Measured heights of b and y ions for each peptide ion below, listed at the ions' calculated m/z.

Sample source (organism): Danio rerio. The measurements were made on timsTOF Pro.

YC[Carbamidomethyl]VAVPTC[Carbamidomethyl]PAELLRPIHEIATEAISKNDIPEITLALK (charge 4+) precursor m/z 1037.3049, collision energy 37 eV
260.197	37 [y2]
324.101	100 [b2]
331.234	44 [y3]
423.170	64 [b3]
442.776	78 [y8 2+]
494.207	86 [b4]
593.275	73 [b5]
690.328	49 [b6]
791.376	26 [b7]
884.545	71 [y8]

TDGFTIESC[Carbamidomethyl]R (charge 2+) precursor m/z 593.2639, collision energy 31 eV
217.082	3 [b2]
274.103	26 [b3]
335.150	15 [y2]
421.172	10 [b4]
422.182	20 [y3]
522.219	8 [b5]
551.224	100 [y4]
635.304	3 [b6]
664.308	43 [y5]
765.356	34 [y6]
912.424	9 [y7]
969.446	18 [y8]
1084.473	7 [y9]

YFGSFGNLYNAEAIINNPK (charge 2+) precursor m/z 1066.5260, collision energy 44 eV
244.166	52 [y2]
311.139	39 [b2]
358.208	25 [y3]
368.160	47 [b3]
455.193	33 [b4]
472.251	24 [y4]
585.336	100 [y5]
602.261	46 [b5]
659.282	36 [b6]
698.420	10 [y6]
769.457	46 [y7]
773.325	58 [b7]
886.409	29 [b8]
898.499	18 [y8]
1049.473	60 [b9]
1083.579	51 [y10]
1246.643	11 [y11]

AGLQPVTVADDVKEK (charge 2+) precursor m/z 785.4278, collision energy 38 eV
242.150	92 [b3]
276.155	100 [y2]
370.208	89 [b4]
404.250	41 [y3]
467.261	35 [b5]
503.319	34 [y4]
566.330	65 [b6]
618.346	44 [y5]
667.377	76 [b7]
733.373	72 [y6]
766.446	44 [b8]
804.410	59 [y7]
903.478	34 [y8]
952.510	44 [b10]
1004.526	57 [y9]
1103.594	25 [y10]
1200.647	30 [y11]
1441.790	59 [y13]

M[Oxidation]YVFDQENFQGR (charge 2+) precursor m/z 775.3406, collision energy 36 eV
232.140	24 [y2]
311.106	42 [b2]
360.199	14 [y3]
410.174	100 [b3]
507.267	35 [y4]
557.243	19 [b4]
621.310	48 [y5]
672.270	15 [b5]
750.353	21 [y6]
800.328	10 [b6]
878.411	22 [y7]
993.438	43 [y8]
1043.414	4 [b8]
1140.507	43 [y9]
1239.575	17 [y10]

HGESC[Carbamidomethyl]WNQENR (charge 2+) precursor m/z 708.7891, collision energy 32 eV
289.162	100 [y2]
411.162	66 [b4]
418.204	63 [y3]
571.193	86 [b5]
660.306	86 [y5]
846.385	53 [y6]
999.374	31 [b8]
1006.416	46 [y7]
1093.448	86 [y8]
1279.512	58 [y10]

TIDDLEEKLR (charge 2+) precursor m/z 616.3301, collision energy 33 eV
215.139	45 [b2]
288.203	49 [y2]
330.166	92 [b3]
416.298	55 [y3]
445.193	50 [b4]
545.341	76 [y4]
558.277	16 [b5]
674.383	100 [y5]
687.320	13 [b6]
787.467	64 [y6]
816.362	49 [b7]
902.494	14 [y7]
1017.521	54 [y8]
1057.541	25 [b9]
1130.605	54 [y9]

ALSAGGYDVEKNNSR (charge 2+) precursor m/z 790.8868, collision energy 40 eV
185.128	6 [b2]
262.151	11 [y2]
272.160	47 [b3]
343.198	17 [b4]
376.194	27 [y3]
400.219	14 [b5]
457.241	13 [b6]
490.237	53 [y4]
618.332	64 [y5]
620.304	36 [b7]
735.331	9 [b8]
747.374	100 [y6]
834.399	7 [b9]
846.443	63 [y7]
961.470	35 [y8]
963.442	8 [b10]
1091.537	6 [b11]
1124.533	35 [y9]
1181.555	33 [y10]
1205.580	2 [b12]
1238.576	53 [y11]
1309.613	6 [y12]
1319.623	3 [b13]
1396.645	8 [y13]
1406.655	1 [b14]

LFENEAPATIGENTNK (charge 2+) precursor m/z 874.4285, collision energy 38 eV
261.156	44 [y2]
261.160	33 [b2]
362.203	25 [y3]
390.202	24 [b3]
476.246	41 [y4]
504.245	12 [b4]
605.289	17 [y5]
633.288	49 [b5]
662.310	100 [y6]
704.325	17 [b6]
775.394	39 [y7]
801.378	45 [b7]
876.442	46 [y8]
947.479	28 [y9]
973.463	19 [b9]
1044.532	21 [y10]
1086.547	9 [b10]
1115.569	19 [y11]
1244.612	9 [y12]
1358.655	40 [y13]
1487.701	25 [y14]

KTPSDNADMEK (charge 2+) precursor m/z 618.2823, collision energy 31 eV
276.155	52 [y2]
407.196	100 [y3]
522.223	68 [y4]
593.260	43 [y5]
707.303	66 [y6]
822.330	39 [y7]
909.362	27 [y8]
1006.415	38 [y9]
1089.452	48 [b10]
1107.462	11 [y10]

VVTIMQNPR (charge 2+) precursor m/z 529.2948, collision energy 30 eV
199.144	8 [b2]
272.172	19 [y2]
300.192	13 [b3]
386.215	38 [y3]
413.276	10 [b4]
514.273	41 [y4]
645.314	100 [y5]
758.398	49 [y6]
859.445	62 [y7]
958.514	10 [y8]